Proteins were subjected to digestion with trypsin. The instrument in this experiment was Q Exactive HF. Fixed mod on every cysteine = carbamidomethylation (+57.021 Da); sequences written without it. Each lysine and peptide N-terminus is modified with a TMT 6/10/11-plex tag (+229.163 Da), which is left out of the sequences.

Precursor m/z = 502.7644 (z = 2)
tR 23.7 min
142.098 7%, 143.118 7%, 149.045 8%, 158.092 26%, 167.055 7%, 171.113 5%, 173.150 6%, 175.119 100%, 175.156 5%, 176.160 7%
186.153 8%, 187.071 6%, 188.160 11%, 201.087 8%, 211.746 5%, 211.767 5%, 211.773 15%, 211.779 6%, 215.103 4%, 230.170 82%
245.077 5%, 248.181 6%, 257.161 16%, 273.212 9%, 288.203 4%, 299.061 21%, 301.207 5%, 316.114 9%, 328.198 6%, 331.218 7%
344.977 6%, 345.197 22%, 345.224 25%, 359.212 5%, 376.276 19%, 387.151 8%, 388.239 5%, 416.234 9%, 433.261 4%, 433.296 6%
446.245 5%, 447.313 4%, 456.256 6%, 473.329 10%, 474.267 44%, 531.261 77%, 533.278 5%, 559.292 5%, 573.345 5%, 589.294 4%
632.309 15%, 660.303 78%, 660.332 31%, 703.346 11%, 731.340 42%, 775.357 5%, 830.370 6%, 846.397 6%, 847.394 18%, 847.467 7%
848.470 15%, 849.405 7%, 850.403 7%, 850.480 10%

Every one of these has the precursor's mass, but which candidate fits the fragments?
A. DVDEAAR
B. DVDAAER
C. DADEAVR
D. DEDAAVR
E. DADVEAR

Option C.

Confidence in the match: 99%
Peaks accounted for:
* 175.119 = y1+
* 230.170 = whole tag
* 660.303 = b4+
* 531.261 = b3+
* 474.267 = y4+
* 731.340 = b5+
* 660.332 = y6+
* 158.092 = y1-NH3+
* 345.224 = y3+
* 345.197 = b1+
* 257.161 = y2-NH3+
* 632.309 = a4+
* 703.346 = a5+
* 416.234 = b2+
* 316.114 = internal ADE
* 201.087 = internal EA
* 387.151 = internal ADEA
* 143.118 = internal AV-CO
* 328.198 = y3-NH3+
* 187.071 = internal AD
* 456.256 = y4-H2O+
* 171.113 = internal AV
* 388.239 = a2+
* 245.077 = internal DE
* 589.294 = y5+